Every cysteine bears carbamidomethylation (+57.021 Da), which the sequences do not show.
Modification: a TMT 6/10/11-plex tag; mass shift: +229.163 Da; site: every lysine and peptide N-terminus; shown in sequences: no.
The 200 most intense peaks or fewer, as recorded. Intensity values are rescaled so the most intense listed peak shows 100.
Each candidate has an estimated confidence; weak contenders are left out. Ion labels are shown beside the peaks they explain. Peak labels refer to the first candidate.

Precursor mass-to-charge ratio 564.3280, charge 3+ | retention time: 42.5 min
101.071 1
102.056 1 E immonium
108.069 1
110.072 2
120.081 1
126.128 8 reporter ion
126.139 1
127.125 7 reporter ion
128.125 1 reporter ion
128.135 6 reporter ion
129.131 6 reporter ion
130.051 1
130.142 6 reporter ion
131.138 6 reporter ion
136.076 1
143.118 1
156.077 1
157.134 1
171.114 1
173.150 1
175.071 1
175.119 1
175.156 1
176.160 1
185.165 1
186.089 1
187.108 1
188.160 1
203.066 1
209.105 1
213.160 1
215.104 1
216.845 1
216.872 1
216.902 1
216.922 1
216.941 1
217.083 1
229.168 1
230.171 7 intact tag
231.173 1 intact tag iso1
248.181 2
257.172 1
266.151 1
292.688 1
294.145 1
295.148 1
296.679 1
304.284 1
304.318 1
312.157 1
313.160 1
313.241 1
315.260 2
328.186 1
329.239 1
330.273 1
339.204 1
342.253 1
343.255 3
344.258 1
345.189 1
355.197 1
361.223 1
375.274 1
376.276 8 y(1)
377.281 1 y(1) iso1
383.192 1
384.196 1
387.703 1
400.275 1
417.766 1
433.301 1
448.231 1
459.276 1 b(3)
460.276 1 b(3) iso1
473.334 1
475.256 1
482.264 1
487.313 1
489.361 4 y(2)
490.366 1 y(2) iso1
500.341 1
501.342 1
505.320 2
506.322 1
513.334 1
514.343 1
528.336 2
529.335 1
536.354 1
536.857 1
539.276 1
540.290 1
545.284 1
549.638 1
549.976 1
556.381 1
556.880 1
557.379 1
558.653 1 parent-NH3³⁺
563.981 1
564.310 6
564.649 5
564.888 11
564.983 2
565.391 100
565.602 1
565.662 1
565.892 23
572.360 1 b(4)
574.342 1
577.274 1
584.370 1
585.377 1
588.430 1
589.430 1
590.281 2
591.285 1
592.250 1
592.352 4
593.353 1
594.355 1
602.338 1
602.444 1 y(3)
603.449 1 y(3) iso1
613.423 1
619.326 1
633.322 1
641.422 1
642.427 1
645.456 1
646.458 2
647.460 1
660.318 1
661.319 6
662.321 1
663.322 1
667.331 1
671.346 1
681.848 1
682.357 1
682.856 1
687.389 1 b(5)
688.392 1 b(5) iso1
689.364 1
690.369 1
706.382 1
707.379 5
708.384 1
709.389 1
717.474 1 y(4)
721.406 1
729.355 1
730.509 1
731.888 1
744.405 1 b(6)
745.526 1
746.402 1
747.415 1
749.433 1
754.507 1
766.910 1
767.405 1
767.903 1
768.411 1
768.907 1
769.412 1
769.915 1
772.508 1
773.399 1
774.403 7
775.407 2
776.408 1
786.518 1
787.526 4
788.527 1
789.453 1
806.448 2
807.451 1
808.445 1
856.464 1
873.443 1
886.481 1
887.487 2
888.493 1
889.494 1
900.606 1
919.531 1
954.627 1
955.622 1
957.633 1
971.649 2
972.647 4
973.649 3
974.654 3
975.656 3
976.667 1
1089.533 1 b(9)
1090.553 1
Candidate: SAALDGETDLLK (probable)
Modified residues: only the fixed ones; Molecular formula: C68[13C]8H129N15[15N]2O25; Calculated mass: 1689.9555 Da; Precursor mass error: +4.0 ppm; Backbone bonds with an ion: 8 of 11; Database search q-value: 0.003; Protein's organism: Rattus norvegicus

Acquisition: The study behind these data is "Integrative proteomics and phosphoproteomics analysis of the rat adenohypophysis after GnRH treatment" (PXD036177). Sample organism: Rattus norvegicus. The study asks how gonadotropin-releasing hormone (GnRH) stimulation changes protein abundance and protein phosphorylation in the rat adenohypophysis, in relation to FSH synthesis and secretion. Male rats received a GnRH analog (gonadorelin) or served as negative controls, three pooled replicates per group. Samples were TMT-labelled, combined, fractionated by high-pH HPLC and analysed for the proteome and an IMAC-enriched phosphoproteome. Sample conditions: material: adenohypophysis; multiplexed conditions: negative control and GnRH (gonadorelin) treated. enzyme=trypsin. Note that the data were acquired on Q Exactive HF with HCD fragmentation.